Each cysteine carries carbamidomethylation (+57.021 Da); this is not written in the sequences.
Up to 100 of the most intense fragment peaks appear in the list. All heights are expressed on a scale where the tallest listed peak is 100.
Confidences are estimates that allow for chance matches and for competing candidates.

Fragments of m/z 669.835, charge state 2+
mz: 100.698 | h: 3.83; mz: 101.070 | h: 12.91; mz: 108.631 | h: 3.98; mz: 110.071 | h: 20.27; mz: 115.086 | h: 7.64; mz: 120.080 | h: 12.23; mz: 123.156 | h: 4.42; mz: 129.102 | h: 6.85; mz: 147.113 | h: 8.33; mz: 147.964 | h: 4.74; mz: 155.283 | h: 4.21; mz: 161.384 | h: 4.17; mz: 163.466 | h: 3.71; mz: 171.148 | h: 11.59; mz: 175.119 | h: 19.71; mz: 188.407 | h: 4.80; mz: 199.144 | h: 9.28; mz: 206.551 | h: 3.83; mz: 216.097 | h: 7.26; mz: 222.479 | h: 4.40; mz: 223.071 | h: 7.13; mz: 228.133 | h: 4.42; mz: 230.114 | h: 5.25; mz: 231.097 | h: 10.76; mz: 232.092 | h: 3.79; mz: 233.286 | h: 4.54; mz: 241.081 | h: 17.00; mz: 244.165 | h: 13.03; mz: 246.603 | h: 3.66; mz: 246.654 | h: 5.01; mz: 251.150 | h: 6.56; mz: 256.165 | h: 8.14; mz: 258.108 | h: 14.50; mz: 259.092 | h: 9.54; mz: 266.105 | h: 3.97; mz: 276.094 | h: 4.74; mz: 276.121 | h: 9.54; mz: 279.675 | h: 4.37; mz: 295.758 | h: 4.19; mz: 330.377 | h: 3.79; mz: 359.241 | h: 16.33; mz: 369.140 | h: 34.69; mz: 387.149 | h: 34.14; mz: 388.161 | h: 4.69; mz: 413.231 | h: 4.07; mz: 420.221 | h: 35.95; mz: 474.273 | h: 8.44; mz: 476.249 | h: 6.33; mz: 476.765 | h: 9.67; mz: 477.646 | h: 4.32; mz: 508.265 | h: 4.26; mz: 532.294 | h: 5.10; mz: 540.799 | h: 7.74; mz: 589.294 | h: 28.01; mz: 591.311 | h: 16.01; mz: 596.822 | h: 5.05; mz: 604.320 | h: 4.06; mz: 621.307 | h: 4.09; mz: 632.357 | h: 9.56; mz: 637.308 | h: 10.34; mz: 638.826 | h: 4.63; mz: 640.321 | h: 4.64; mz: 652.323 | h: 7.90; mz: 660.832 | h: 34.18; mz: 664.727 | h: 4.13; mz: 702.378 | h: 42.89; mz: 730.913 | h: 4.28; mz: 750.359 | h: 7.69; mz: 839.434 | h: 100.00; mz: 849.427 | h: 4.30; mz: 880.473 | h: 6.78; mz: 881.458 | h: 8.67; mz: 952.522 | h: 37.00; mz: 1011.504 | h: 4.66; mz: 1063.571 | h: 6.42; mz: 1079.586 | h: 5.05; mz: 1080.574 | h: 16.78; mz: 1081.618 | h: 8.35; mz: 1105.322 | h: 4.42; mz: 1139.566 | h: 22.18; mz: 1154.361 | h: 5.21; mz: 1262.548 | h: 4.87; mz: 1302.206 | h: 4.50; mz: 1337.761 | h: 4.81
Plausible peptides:
1) (+42.01)-DTQIHLDDALR (35%)
2) (+42.01)-DTQLHLDDALR (30%)
3) (+42.01)-DTQLHLDDAIR (30%)
Labelled peaks (best match):
| m/z | ion |
|---|---|
| 101.07 | imm. Q |
| 110.07 | imm. H |
| 175.12 | y1 |
| 230.11 | int(TQ) |
| 231.10 | a2 |
| 241.08 | b2-H2O |
| 251.15 | int(IH) |
| 259.09 | b2 |
| 359.24 | y3 |
| 369.14 | b3-H2O |
| 387.15 | b3 |
| 420.22 | y7(2+) |
| 474.27 | y4 |
| 476.77 | y8(2+) |
| 540.80 | y9(2+) |
| 589.29 | y5 |
| 591.31 | y10(2+) |
| 660.83 | p-H2O(2+) |
| 702.38 | y6 |
| 839.43 | y7 |
| 952.52 | y8 |
| 1063.57 | y9-NH3 |
| 1080.57 | y9 |

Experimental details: Taxonomy: Homo sapiens. Peptides were generated by digestion with trypsin. Dissociation method: HCD.